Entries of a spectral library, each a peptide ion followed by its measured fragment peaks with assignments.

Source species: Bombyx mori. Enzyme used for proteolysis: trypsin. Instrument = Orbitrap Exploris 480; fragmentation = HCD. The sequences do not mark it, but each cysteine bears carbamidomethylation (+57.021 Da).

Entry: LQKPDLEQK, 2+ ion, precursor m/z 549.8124
120.081 58
127.050 9
129.066 7
129.102 98 y1-18
130.087 18 y1-17
131.118 45
136.076 74
147.113 31 y1
155.045 10
172.072 25
175.120 8
177.102 9
193.097 9
199.181 8
213.087 8
218.150 18
223.156 27
225.124 18 b2-17
235.119 12
239.150 16
240.134 24
242.150 34 b2
244.166 17
251.151 24
257.161 14 y2-18
258.146 14 y2-17
272.136 7
275.172 14 y2
284.125 13
288.146 11
290.114 14
299.140 10
306.156 28
326.172 9 PDL internal
335.136 9
355.162 14
363.214 8
381.225 17
386.204 7 y3-18
396.205 7
404.215 10 y3
429.240 10 y7(2+)
453.177 13
455.213 15 PDLE internal
483.256 7
484.265 8 y8-18(2+)
484.758 8 y8-17(2+)
501.268 72
517.301 15 y4
532.200 6
533.204 8
576.318 8
583.295 12
594.325 7
600.336 21
601.349 6
632.330 7 y5
711.368 11 y6-18
712.362 9
729.379 100 y6
763.403 9
840.456 6 y7-17
846.392 8
857.474 47 y7
Certainty: 0.99